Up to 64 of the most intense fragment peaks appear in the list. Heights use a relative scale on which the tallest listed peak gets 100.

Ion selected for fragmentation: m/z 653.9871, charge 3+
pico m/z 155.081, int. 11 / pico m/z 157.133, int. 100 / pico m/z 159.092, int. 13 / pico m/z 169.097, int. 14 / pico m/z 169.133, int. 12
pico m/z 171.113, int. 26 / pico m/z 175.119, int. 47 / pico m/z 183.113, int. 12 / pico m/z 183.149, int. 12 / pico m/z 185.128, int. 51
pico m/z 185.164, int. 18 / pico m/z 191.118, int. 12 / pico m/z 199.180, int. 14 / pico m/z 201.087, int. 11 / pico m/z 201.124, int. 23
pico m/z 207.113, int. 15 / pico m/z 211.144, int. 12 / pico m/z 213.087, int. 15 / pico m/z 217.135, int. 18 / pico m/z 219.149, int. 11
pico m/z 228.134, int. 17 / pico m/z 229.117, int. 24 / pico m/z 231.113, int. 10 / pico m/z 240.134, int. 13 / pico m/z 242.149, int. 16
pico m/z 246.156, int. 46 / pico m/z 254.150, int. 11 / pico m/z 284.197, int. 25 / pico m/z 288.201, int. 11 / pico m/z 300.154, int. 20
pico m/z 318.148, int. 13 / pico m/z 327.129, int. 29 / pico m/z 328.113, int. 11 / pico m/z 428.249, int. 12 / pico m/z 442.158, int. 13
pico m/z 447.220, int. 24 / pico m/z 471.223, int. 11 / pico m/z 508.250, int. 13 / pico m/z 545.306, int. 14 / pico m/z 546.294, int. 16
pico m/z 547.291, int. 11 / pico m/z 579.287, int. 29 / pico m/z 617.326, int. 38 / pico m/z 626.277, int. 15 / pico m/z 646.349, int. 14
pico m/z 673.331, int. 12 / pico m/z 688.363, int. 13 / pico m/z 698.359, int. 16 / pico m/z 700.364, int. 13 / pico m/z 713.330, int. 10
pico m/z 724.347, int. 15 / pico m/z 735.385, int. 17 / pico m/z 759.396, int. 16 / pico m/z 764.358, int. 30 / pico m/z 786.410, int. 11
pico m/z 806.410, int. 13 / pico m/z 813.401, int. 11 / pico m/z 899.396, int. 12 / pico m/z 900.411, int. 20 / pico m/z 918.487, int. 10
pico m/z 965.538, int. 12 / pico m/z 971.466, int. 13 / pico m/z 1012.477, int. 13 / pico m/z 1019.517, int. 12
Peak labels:
- 157.133: a(2)
- 185.128: b(2)
- 300.154: b(3)
- 318.148: int. LM(ox)G
- 327.129: int. PDN
- 328.113: int. DPD
- 428.249: int. GLKE
- 442.158: int. DPDN
- 447.220: y(4)
- 617.326: y(6)
- 626.277: b(6)
- 700.364: y(7)-64
- 764.358: y(7)
- 1012.477: b(10)
- 1019.517: y(10)
Match: AIDPDNPFAAALM(ox)GLKEGN [90%]
Modified residues: oxidation on M13 | Share of listed intensity explained: 34% | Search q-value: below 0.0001 | Species: Ruegeria pomeroyi | Order not fixed by the main ion series: A1-I2, P4-N6, P7-A9, A11-L12, G14-L15, K16-N19

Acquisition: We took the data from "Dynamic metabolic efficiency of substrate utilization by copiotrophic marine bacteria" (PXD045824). The study's record names Alteromonas macleodii and Ruegeria pomeroyi DSS-3. Recorded for this sample: strain: DSS-3; material: cells; medium: glucose + acetate. Peptides were generated by digestion with trypsin. Instrument of acquisition: Orbitrap Fusion.